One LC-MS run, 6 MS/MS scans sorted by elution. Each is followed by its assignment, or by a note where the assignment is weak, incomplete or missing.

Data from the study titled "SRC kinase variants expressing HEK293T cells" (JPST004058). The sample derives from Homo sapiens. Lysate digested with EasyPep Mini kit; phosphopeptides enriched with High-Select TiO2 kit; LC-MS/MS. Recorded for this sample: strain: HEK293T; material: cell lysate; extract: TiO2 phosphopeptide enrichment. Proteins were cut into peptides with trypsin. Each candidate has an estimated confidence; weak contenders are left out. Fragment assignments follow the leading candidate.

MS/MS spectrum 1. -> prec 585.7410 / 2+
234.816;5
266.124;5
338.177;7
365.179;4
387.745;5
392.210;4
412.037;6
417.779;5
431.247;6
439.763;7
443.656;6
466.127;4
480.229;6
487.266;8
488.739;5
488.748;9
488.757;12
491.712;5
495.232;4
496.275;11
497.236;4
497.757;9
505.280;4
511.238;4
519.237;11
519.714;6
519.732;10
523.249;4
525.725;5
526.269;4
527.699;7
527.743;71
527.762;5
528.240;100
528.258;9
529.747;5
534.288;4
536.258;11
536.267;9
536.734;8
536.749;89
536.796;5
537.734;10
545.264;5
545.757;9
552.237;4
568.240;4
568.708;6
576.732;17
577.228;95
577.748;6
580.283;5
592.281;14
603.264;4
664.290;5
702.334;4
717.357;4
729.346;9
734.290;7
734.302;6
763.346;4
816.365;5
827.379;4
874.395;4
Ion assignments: 592.28 y5-H3PO4, 729.35 y6-H3PO4, 365.18 y6-H3PO4(2+), 816.37 y7-H3PO4, 664.29 b7-H3PO4, 536.75 p-H3PO4(2+), 576.73 p-H2O(2+), 577.23 p-NH3(2+)
Putative peptide: QAGSHS[+79.9663]NSFR [low]; QAGSHSNS[+79.9663]FR [very low]
Localization is not certain.
Protein: Receptor-type tyrosine-protein phosphatase alpha (PTPRA, P18433); Residues: 182-191

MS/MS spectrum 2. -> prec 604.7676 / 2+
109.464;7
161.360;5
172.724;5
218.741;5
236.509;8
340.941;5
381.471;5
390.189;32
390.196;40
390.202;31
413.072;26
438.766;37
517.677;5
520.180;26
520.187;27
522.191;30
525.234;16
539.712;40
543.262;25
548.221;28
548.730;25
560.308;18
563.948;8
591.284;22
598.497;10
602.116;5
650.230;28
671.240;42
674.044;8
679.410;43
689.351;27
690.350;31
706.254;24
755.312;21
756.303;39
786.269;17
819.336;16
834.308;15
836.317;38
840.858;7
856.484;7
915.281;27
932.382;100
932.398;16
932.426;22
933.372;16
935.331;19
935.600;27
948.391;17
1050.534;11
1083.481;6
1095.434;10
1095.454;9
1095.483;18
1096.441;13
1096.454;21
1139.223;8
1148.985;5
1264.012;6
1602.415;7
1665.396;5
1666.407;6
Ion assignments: 390.20 y3, 560.31 y5, 689.35 y6, 932.38 y7, 1095.43 y8, 548.22 y8(2+), 520.19 b3, 706.25 b5, 819.34 b6, 539.71 y8-NH3(2+), 1096.44 y8+i
Putative peptide: LYY[+79.9663]EGLQDK [very high]
Molecular formula: C52H78N11O20P; Error: +3.7 ppm; Explained intensity: 28%; Protein: Hepatocyte growth factor-regulated tyrosine kinase substrate (HGS, O14964); Residues: 465-473

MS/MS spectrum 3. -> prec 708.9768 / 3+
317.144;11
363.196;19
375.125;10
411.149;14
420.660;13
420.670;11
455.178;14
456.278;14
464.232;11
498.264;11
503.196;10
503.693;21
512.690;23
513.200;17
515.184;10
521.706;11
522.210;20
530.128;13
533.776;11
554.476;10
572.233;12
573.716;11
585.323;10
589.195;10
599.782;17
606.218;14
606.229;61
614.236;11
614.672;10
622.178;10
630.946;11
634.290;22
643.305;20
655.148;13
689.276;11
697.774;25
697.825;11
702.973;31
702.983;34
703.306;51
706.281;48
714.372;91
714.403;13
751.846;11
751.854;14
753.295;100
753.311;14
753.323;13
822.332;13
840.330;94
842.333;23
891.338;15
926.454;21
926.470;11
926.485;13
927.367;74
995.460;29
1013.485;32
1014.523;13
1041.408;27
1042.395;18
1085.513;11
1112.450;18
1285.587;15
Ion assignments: 363.20 y3, 606.23 y4, 753.30 y5, 840.33 y6, 420.67 y6(2+), 927.37 y7, 1041.41 y8, 1112.45 y9, 706.28 y12(2+), 456.28 b4, 585.32 b5, 714.37 b6, 926.45 b8, 1013.49 b9, 599.78 b11(2+), 1285.59 b12, 643.31 b12(2+), 589.20 y4-NH3, 822.33 y6-H2O, 455.18 y7-H2O(2+), 512.69 y8-NH3(2+), 697.77 y12-NH3(2+), 995.46 b9-H2O, 634.29 b12-H2O(2+), 751.85 b14-NH3(2+), 702.97 p-H2O(3+), 703.31 p-NH3(3+), 572.23 internal PDSANS
Putative peptide: KLDVEEPDSANSSFY[+79.9663]STR [very high]
Molecular formula: C87H134N23O37P; Error: +1.7 ppm; Explained intensity: 65%; Protein: Nuclear mitotic apparatus protein 1 (NUMA1, Q14980); Residues: 1822-1839

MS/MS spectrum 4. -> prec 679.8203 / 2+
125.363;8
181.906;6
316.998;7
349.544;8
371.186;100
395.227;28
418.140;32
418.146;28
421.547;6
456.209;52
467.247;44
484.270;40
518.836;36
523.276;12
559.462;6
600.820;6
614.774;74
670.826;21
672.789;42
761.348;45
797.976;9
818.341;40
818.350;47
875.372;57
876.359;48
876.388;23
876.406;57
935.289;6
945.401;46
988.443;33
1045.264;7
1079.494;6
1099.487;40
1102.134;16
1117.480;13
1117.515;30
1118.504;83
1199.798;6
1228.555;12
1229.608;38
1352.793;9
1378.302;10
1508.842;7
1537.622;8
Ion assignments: 418.15 y2, 818.34 y6, 875.37 y7, 988.44 y8, 1117.48 y9, 371.19 b3, 484.27 b4, 1099.49 y9-H2O, 614.77 y10-NH3(2+), 467.25 b4-NH3, 523.28 b5-H2O, 670.83 p-H2O(2+)
Putative peptide: LQELGGTLEY[+79.9663]R [high]
Molecular formula: C56H92N15O22P; Error: -1.4 ppm; Explained intensity: 40%; Protein: Thiamine-triphosphatase (THTPA, Q9BU02); Residues: 22-32

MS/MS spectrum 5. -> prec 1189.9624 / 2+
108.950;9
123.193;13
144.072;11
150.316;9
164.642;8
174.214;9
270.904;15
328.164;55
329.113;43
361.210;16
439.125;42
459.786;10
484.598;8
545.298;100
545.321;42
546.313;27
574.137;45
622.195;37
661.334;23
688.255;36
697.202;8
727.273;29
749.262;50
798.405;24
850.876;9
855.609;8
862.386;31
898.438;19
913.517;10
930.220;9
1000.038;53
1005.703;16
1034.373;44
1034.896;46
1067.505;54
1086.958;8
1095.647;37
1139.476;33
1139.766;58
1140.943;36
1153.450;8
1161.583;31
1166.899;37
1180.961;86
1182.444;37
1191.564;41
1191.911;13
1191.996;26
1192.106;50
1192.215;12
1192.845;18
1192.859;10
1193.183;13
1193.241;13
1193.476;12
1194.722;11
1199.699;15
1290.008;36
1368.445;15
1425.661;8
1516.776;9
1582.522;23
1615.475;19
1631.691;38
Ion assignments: 545.30 y5, 898.44 y8, 1034.90 y16(2+), 749.26 b5, 1582.52 b11, 1180.96 p-H2O(2+)
Putative peptide: FYC[+57.0215]DYC[+57.0215]DTY[+79.9663]LTHDSPSVR [moderate]; FYC[+57.0215]DY[+79.9663]C[+57.0215]DTYLTHDSPSVR [very low]
Localization is not certain.
Protein: U1 small nuclear ribonucleoprotein C (SNRPC, P09234); Residues: 4-21

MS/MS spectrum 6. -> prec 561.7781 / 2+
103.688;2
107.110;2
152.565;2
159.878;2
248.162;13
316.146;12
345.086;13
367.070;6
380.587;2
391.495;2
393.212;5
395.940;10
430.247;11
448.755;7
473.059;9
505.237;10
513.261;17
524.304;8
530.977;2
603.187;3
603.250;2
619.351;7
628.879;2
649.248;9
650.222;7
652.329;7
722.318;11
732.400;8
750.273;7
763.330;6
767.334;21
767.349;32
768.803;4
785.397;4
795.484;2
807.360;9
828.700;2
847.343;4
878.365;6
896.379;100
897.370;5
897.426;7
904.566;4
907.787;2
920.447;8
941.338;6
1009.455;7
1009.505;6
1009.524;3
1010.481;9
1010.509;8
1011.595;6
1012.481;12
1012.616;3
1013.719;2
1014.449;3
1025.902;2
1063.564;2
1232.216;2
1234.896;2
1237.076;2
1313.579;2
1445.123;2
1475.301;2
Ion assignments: 248.16 y2, 524.30 y4, 767.33 y5, 896.38 y6, 1009.46 y7, 505.24 y7(2+), 878.37 y6-H2O
Putative peptide: LIEY[+79.9663]YLTK [very high]
Molecular formula: C51H80N9O17P; Error: +0.6 ppm; Explained intensity: 33%; Protein: Nuclear receptor coactivator 7 (NCOA7, Q8NI08); Residues: 522-529